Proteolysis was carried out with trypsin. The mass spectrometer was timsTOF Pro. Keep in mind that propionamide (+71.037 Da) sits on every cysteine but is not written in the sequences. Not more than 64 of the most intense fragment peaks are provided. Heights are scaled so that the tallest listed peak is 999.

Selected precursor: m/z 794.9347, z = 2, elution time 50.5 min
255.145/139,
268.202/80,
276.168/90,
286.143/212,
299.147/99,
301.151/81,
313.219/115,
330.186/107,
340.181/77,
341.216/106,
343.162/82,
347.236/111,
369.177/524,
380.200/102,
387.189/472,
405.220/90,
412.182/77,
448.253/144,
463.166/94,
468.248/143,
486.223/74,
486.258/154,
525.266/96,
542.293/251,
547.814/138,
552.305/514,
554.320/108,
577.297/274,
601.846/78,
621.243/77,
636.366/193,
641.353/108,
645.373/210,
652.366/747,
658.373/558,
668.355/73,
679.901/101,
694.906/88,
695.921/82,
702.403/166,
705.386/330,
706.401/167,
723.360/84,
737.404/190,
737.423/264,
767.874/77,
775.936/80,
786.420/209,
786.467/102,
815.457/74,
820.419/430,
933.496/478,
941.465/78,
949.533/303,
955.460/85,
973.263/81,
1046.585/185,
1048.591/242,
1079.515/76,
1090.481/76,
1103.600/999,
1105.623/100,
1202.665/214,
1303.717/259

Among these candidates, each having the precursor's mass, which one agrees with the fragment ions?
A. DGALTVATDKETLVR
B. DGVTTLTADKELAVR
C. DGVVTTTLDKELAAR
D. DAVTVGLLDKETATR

Answer: D (DAVTVGLLDKETATR). Matching the b and y ions to the spectrum gives 1 for A, 1 for B, 1 for C and 17 for D.

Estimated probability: 99%
Fragment annotation: 1103.600 -> y10; 652.366 -> y12(2+); 369.177 -> b4-H2O; 552.305 -> y10(2+); 933.496 -> y8; 387.189 -> b4; 820.419 -> y7; 705.386 -> y6; 577.297 -> y5; 737.423 -> y14(2+); 1303.717 -> y12; 1202.665 -> y11; 286.143 -> b3; 786.420 -> precursor-NH3(2+); 1046.585 -> y9; 486.258 -> b5; 448.253 -> y4; 468.248 -> b5-H2O; 525.266 -> b6-H2O; 276.168 -> y2; 601.846 -> y11(2+)